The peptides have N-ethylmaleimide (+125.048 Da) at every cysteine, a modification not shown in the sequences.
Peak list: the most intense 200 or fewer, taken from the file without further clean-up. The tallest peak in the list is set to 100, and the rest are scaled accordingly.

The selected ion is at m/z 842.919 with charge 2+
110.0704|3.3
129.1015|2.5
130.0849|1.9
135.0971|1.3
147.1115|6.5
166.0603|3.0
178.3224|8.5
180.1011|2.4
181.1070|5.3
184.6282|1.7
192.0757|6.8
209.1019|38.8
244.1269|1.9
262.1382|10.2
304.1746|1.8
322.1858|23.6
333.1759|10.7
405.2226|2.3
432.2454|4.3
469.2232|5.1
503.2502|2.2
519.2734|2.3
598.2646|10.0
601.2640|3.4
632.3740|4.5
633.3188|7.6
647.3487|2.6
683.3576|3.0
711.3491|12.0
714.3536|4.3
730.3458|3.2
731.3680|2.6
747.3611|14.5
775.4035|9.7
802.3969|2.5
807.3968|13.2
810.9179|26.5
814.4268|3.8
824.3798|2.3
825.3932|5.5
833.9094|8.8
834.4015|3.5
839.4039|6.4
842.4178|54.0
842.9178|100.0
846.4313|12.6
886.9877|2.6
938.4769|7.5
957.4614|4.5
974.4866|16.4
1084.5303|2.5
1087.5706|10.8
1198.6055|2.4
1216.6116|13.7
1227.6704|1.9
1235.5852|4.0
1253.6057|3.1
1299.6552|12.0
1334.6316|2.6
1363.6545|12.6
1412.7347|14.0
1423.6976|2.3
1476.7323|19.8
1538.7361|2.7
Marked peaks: 147.1115: y1 | 262.1382: y2 | 333.1759: y3 | 432.2454: y4 | 519.2734: y5 | 633.3188: y7 | 747.3611: y8 | 846.4313: y9 | 974.4866: y10 | 1087.5706: y11 | 1216.6116: y12 | 1363.6545: y13 | 1476.7323: y14 | 807.3968: y15^2 | 209.1019: b2 | 322.1858: b3 | 469.2232: b4 | 598.2646: b5 | 711.3491: b6 | 839.4039: b7 | 938.4769: b8 | 1253.6057: b12 | 1423.6976: b14 | 1538.7361: b15 | 129.1015: y1-H2O | 130.0849: y1-NH3 | 244.1269: y2-H2O | 730.3458: y8-NH3 | 957.4614: y10-NH3 | 1198.6055: y12-H2O | 1299.6552: y13-CH4SO | 1412.7347: y14-CH4SO | 775.4035: y15-CH4SO^2 | 304.1746: b3-H2O | 405.2226: b4-CH4SO | 647.3487: b6-CH4SO | 1235.5852: b12-H2O | 1334.6316: b13-H2O | 181.1070: a2 | 683.3576: a6 | 810.9179: p-CH4SO^2 | 833.9094: p-H2O^2 | 842.9178: p^2 | 503.2502: int(LM(+15.99)EI) | 110.0704: immonium H
Top candidate: AHLM(+15.99)EIQVNGGSVADK - 99%
PTMs: oxidation on M4; Elemental formula: C70H117N21O25S; Calculated monoisotopic mass: 1683.8250 Da; Share of listed intensity explained: 80%

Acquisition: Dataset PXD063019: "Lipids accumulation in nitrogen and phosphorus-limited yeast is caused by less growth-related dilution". Organisms in this study: Yarrowia lipolytica and Rhodotorula toruloides. The sample was digested using trypsin. Spectra were acquired by HCD fragmentation.